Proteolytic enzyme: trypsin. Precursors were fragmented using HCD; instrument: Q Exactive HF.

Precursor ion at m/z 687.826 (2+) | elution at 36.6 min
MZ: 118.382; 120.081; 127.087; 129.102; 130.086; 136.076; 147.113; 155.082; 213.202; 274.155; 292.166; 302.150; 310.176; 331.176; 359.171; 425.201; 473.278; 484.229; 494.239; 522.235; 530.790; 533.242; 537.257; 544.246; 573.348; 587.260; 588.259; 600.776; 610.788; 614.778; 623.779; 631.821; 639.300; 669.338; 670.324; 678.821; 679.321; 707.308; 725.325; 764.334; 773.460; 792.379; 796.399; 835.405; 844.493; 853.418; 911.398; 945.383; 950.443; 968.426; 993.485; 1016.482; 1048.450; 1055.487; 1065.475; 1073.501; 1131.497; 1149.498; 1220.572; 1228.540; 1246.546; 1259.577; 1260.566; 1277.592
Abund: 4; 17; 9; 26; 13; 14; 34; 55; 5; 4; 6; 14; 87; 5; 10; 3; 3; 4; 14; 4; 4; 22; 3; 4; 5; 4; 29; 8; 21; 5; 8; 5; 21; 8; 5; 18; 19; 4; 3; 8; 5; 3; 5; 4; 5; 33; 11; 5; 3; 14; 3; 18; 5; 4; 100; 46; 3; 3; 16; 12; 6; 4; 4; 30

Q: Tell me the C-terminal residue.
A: K = lysine.

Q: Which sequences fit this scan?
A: PGFGYGGRASDYK
Match confidence: very strong

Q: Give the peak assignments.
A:
imm. F 120.081
a2 127.087
y1-H2O 129.102
y1-NH3 130.086
imm. Y 136.076
y1 147.113
b2 155.082
a3 274.155
y2-H2O 292.166
b3 302.150
y2 310.176
a4 331.176
b4 359.171
y3 425.201
a5 494.239
b5 522.235
b11^2 533.242
y10^2 537.257
y11^2 610.788
b12^2 614.778
y12^2 639.300
prec-H2O^2 678.821
prec-H2O^2 iso1 679.321
b8 792.379
y7 796.399
y8-H2O 835.405
y8 853.418
b10 950.443
y9 1016.482
b11-NH3 1048.450
y10-H2O 1055.487
b11 1065.475
y10 1073.501
y11 1220.572
b12 1228.540
y12-H2O 1259.577
y12-NH3 1260.566
y12 1277.592

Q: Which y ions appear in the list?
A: y1, y2, y3, y7, y8, y9, y10, y11 and y12.

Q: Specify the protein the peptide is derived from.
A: Isoform 4 of Myelin basic protein (Mbp, P04370-4), residues 147 to 159 (not unique: other genes encoding it, 1).

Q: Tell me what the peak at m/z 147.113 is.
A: The peak at m/z 147.113 comes from y1, that is, the last residue (K), charge 1+.